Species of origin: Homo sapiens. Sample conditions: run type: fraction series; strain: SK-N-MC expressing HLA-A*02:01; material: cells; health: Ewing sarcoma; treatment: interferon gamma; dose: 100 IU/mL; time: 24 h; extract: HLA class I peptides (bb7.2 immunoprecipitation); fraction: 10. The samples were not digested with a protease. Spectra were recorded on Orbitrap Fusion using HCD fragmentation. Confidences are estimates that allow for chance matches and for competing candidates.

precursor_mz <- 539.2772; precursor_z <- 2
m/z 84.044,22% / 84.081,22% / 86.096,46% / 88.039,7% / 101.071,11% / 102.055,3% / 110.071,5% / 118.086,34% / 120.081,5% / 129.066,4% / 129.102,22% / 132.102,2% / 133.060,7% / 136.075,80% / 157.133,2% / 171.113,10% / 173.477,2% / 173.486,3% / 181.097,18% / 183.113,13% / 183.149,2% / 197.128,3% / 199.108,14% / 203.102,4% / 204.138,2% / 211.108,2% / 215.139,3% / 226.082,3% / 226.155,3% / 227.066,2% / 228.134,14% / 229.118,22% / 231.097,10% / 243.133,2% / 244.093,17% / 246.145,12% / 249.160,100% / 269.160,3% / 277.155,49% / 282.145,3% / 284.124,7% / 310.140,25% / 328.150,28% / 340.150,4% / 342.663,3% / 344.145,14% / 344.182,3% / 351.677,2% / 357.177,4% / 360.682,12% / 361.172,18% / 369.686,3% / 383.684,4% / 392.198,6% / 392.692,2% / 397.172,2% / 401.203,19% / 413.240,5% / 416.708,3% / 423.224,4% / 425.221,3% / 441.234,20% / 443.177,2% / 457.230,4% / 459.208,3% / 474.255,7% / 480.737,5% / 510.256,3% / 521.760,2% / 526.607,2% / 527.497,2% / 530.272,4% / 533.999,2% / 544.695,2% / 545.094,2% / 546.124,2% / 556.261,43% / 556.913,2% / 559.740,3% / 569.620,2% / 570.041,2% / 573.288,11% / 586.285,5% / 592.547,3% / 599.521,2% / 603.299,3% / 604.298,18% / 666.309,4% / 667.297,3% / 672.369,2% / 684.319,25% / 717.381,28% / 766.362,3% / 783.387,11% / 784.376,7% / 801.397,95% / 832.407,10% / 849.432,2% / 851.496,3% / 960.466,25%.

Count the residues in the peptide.
The peptide has 9 residues.

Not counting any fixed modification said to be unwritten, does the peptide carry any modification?
Nope.

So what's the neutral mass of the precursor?
The m/z less the proton mass (1.00728), all multiplied by 2, is 1076.540 Da.

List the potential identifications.
YIPTELDQV (confidence 0.99)

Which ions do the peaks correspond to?
y1	118.086
y2	246.145
y3	361.172
y4	474.255
y5	603.299
y7	801.397
b2	277.155
b5	604.298
b6	717.381
b7	832.407
b8	960.466
y2-H2O	228.134
y2-NH3	229.118
y3-NH3	344.145
y4-NH3	457.230
y7-H2O	783.387
y7-NH3	784.376
b5-H2O	586.285
a2	249.160
precursor-H2O 2+	530.272
int(PT-CO)	171.113
int(PT-H2O)	181.097
int(PT)	199.108
int(TE-CO)	203.102
int(EL-CO)	215.139
int(TE)	231.097
int(EL)	243.133
int(DQ)	244.093
int(PTE-H2O)	310.140
int(PTE)	328.150
int(TEL)	344.182
int(LDQ)	357.177
int(IPTE)	441.234
int(TELD)	459.208
int(PTELD)	556.261
int(PTELDQ)	684.319
imm. E-H2O	84.044
imm. L/I	86.096
imm. D	88.039
imm. Q	101.071
imm. E	102.055
imm. Y	136.075